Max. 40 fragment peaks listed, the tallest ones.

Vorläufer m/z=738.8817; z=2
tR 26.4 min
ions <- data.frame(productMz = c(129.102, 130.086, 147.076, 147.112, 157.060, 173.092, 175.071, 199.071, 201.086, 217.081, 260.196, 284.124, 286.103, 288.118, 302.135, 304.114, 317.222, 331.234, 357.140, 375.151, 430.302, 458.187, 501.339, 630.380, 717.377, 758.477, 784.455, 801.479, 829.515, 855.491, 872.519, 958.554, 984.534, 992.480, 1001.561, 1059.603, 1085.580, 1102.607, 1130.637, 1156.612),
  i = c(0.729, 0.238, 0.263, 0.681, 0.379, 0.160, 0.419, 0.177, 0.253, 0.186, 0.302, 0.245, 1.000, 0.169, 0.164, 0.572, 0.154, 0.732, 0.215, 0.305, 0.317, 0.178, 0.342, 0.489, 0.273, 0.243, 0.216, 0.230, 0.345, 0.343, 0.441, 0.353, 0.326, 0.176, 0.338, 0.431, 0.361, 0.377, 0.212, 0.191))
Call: SSEATEAK[Carbamyl]EAVAIK (prob. 90%)
Mods: carbamylation on K8
Calculated mass: 1475.7468 Da
Share of listed intensity explained: 84%
Annotated peaks: y1 (147.112), y2 (260.196), y3 (331.234), y4 (430.302), y5 (501.339), y6 (630.380), y7 (801.479), y8 (872.519), y9 (1001.561), y10 (1102.607), b2 (175.071), b3 (304.114), b4 (375.151), y1-H2O (129.102), y1-NH3 (130.086), y7-NH3 (784.455), y8-NH3 (855.491), y9-NH3 (984.534), y10-NH3 (1085.580), y11-NH3 (1156.612), b2-H2O (157.060), b3-H2O (286.103), b4-H2O (357.140), b5-H2O (458.187), a2 (147.076), int AT (173.092), int SE-H2O (199.071), int EA (201.086), int SE (217.081), int EAT-H2O (284.124), int SEA (288.118), int EAT (302.135)

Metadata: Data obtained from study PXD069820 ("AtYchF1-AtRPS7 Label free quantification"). The sample analysed here came from Arabidopsis thaliana. Conditions of this sample: material: whole seedlings; time: 11 days old. Protein cleavage by trypsin. These are HCD spectra acquired on Orbitrap Fusion Lumos.